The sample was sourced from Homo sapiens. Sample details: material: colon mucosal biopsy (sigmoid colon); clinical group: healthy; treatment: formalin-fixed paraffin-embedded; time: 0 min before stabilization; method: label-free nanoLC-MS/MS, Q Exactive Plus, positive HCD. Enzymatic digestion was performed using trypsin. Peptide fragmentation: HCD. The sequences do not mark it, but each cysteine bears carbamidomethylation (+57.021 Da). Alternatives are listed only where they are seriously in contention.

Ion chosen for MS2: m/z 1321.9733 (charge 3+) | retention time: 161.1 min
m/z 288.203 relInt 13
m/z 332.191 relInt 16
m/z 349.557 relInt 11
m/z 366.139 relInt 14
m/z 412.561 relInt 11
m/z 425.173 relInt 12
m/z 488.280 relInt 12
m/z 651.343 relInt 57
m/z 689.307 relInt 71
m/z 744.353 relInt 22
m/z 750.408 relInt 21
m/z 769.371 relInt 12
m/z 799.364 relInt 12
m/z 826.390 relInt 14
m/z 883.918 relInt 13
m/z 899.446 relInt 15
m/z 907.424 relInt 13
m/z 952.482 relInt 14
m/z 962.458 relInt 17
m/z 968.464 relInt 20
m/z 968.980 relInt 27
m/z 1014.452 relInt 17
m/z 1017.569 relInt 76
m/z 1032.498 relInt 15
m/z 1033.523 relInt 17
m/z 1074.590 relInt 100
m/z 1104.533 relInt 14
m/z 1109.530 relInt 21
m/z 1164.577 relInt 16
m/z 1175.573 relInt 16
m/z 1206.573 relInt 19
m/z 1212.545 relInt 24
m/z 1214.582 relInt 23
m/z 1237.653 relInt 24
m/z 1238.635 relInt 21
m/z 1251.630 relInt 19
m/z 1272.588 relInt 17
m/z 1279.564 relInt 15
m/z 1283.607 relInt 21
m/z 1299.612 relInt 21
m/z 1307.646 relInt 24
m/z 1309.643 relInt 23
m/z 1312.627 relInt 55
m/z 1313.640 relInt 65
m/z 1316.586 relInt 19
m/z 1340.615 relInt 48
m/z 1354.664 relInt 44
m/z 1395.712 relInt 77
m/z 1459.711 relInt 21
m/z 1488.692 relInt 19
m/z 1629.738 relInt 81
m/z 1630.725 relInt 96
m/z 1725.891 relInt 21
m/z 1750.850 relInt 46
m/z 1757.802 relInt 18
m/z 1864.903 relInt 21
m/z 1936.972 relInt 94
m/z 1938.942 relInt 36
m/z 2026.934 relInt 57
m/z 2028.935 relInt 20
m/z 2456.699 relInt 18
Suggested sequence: YMGSHIPESPLQFYVNYPNSGSVSAYGPGLVYGVANK via the M+1 peak, very likely; else YMGSHIPESPLQFYVN[+0.9840]YPNSGSVSAYGPGLVYGVANK, long shot
The 1 Da shift has two readings: isotope or deamidation.
Modified residues: none
Molecular formula: C182H264N44O54S
Calculated monoisotopic mass: 3961.8985 Da
Share of listed intensity explained: 47%
Taxon: Homo sapiens
Residues whose order the peaks leave open: Y1-I6, P7-Q12, Y14-Y17, P18-N19, S20-V23, S24-A25, P28-L30, G33-V34, A35-K37
Labelled peaks (first sequence):
332.191,y3
488.280,y5
651.343,y6
689.307,b6
744.353,b13²⁺
750.408,y7
968.980,y20²⁺
1017.569,y10
1074.590,y11
1237.653,y12
1312.627,a12
1313.640,a12 13C
1340.615,b12
1395.712,y14
1725.891,y18
1757.802,b33-H2O²⁺
1936.972,y20
2026.934,b17